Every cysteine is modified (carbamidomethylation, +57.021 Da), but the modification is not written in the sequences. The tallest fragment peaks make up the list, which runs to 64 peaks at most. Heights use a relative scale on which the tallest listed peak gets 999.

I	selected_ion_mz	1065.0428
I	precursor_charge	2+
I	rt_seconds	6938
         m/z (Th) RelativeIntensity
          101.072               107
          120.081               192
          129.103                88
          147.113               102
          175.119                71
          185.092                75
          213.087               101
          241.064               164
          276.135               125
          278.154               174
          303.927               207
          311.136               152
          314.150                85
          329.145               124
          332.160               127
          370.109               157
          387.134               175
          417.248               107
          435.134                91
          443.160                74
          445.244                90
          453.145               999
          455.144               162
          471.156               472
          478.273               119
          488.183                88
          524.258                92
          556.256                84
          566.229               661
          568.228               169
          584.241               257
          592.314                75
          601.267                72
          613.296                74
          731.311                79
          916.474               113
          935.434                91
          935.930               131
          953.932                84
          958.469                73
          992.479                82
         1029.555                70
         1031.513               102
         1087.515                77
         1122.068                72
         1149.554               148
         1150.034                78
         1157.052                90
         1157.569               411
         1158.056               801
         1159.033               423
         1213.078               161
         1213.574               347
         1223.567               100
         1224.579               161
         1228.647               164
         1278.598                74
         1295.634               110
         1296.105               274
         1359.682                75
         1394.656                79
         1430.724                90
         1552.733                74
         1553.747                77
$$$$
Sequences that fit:
- EQALQEAMAQLEQLELER: 90%
Modified residues: none | Monoisotopic mass: 2128.0470 Da | Mass error: +11.3 ppm | Share of listed intensity explained: 13% | Backbone bonds with an ion: 8 of 17 | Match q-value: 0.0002 | Measured neutral mass: 2128.071 Da | Order taken from the database: E1-A3, L4-E6, A9-Q10, E12-E15, L16-E17
Identified fragments:
101.07 imm. Q
175.12 y1
311.14 b3-H2O
329.15 b3
417.25 y3
916.47 y7
1029.56 y8
1213.57 b11
1228.65 y10
1359.68 y11
1430.72 y12
Another precursor seems to contribute: CPETLFQPSFIGMESAGIHETTYNSIMK/3 at m/z 1063.50, with y1 147.11, y2 278.15, b3 387.13, b4 488.18, y5 592.31, b5 601.27, y10 1223.57

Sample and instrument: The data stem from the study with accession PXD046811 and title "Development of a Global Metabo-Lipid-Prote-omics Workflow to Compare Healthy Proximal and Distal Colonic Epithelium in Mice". The sample was sourced from Mus musculus. The sample: genotype: wild type; health: healthy. The digest was prepared with trypsin. Peptides were fragmented with HCD and the spectra were recorded on Q Exactive HF-X.